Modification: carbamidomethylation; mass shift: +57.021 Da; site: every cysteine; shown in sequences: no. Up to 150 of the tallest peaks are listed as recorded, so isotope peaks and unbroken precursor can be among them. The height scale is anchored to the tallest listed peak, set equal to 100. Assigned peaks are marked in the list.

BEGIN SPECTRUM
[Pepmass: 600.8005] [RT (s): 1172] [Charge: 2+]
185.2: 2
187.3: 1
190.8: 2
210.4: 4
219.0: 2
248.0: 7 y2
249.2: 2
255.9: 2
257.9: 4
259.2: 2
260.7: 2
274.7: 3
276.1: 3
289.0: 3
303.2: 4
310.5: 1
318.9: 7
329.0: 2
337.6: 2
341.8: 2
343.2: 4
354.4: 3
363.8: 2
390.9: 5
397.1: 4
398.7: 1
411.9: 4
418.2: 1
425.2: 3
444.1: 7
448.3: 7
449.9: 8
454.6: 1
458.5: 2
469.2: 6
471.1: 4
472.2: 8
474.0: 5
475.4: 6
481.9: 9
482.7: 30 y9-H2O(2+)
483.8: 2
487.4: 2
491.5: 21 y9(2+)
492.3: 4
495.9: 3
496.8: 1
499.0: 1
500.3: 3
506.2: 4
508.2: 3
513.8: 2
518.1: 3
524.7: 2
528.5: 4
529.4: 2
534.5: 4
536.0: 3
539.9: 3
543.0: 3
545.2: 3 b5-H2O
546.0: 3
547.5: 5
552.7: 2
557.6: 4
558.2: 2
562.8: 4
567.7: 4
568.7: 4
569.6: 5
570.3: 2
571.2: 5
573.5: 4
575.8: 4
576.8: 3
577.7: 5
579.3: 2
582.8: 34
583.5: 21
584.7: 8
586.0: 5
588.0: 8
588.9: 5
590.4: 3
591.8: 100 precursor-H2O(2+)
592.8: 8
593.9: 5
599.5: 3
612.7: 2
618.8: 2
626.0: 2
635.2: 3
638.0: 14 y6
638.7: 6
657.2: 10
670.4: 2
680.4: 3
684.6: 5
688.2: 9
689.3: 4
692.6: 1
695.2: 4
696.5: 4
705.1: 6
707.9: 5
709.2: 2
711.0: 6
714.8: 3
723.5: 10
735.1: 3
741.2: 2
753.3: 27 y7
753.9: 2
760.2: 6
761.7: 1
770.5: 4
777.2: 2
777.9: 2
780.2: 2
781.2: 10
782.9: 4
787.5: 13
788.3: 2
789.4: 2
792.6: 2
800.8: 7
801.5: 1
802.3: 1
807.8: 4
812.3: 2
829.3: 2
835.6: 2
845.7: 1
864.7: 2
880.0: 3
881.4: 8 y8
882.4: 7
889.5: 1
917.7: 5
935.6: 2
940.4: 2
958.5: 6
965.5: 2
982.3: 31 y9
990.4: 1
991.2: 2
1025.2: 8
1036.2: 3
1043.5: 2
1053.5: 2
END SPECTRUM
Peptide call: FATQDYGVATK
Assignment confidence: 99%
Close rivals: none
Molecular formula: C54H81N13O18 | Precursor mass error: +3.5 ppm | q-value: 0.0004

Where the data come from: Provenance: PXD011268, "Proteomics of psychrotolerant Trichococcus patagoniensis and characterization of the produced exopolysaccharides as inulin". The origin of the sample is Trichococcus patagoniensis. Experimental condition: strain: DSM 18806T; material: cells; treatment: growth at 30 °C; extract: French press lysate, in-gel tryptic digest; fraction: gel slice c. The protein sample was treated with trypsin for digestion. Mass spectrometer: LTQ Orbitrap. Fragmentation method: CID. Expect fragment mass errors of up to 0.5 m/z.